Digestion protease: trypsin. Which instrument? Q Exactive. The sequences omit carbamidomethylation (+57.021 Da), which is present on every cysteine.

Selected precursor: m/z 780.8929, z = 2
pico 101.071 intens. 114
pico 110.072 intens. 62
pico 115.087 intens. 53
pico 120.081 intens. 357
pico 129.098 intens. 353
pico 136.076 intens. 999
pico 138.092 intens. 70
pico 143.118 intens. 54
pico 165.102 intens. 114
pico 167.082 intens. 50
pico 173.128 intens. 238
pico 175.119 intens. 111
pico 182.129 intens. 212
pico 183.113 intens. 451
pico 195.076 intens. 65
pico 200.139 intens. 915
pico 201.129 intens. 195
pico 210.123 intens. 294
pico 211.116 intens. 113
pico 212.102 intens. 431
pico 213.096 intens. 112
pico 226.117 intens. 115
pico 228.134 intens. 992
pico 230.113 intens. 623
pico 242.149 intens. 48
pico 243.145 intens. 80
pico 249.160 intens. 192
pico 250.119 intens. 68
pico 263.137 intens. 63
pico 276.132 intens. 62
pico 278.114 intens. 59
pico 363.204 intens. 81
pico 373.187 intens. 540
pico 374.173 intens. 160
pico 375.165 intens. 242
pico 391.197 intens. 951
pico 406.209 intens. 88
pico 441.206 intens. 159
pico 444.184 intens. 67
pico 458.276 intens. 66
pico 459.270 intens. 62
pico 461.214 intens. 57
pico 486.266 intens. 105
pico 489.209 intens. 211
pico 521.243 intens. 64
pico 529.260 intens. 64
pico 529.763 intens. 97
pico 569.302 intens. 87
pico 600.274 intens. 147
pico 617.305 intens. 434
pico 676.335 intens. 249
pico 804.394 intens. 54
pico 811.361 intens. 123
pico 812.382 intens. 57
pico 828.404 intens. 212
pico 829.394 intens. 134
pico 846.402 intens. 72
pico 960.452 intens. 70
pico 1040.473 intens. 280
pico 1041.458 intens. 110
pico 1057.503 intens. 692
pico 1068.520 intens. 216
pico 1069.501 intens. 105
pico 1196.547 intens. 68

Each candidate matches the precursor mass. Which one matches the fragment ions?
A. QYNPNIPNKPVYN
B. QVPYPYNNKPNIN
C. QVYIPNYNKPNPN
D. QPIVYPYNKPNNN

Option C, QVYIPNYNKPNPN.

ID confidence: 0.99
Peak assignments: 101.071 a1; 136.076 imm Y; 200.139 a2; 210.123 b2-H2O; 212.102 y2-H2O; 228.134 b2; 230.113 y2; 243.145 int(NK); 250.119 int(NY-CO); 263.137 int(VY); 278.114 int(NY); 363.204 a3; 373.187 b3-H2O; 374.173 b3-NH3; 375.165 int(PNY); 391.197 b3; 406.209 int(YNK); 441.206 y4; 486.266 b4-H2O; 489.209 int(PNYN); 529.260 y9^2; 569.302 y5; 617.305 int(PNYNK); 846.402 y7; 960.452 y8; 1040.473 y9-NH3; 1057.503 y9